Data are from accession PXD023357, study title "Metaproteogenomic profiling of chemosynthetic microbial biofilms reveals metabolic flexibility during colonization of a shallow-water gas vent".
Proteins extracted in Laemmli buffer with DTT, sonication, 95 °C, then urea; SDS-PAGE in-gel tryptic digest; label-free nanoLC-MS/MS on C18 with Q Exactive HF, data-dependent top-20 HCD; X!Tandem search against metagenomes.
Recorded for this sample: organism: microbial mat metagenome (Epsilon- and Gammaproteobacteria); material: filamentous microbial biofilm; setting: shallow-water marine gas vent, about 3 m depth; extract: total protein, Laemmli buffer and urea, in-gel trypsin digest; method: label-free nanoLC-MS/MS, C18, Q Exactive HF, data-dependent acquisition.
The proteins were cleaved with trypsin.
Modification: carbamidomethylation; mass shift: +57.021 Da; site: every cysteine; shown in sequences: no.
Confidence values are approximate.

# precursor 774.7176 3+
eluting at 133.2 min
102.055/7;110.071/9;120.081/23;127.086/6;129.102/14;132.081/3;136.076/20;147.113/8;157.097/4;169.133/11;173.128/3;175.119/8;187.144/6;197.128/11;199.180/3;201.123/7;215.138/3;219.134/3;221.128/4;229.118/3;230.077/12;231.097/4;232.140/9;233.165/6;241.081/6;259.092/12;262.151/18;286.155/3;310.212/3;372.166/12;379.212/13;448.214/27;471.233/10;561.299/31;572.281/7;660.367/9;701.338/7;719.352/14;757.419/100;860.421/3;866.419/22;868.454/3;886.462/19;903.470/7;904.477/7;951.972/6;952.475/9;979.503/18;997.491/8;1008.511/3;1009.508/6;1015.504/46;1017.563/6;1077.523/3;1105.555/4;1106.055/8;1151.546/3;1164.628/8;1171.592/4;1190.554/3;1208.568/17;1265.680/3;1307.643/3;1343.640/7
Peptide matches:
- YAHVTFFLN[Deamidated]GGVEEPVIGESR (confidence 50%)
- YAHVTFFLN[Deamidated]GGVEEPVLGESR (confidence 50%)
Peak labels (best match):
102.055	imm(E)
110.071	imm(H)
120.081	imm(F)
129.102	int(GV-CO)
136.076	imm(Y)
157.097	int(GV)
169.133	int(PV-CO)
173.128	int(VT-CO)
175.119	y1
197.128	int(PV)
201.123	int(VT)
229.118	int(LN[Deamidated])
230.077	int(N[Deamidated]GG)
231.097	int(EE-CO)
241.081	int(EE-H2O)
259.092	int(EE)
262.151	y2
310.212	int(PVI)
372.166	b3
379.212	y7^2+
448.214	y4
471.233	b4
561.299	y5
572.281	b5
660.367	y6
701.338	b6-H2O
719.352	b6
757.419	y7
866.419	b7
868.454	y8-H2O
886.462	y8
979.503	b8
997.491	y9-H2O
1015.504	y9
1151.546	b10
1171.592	y11
1190.554	b11-H2O
1208.568	b11
1307.643	b12
1343.640	y13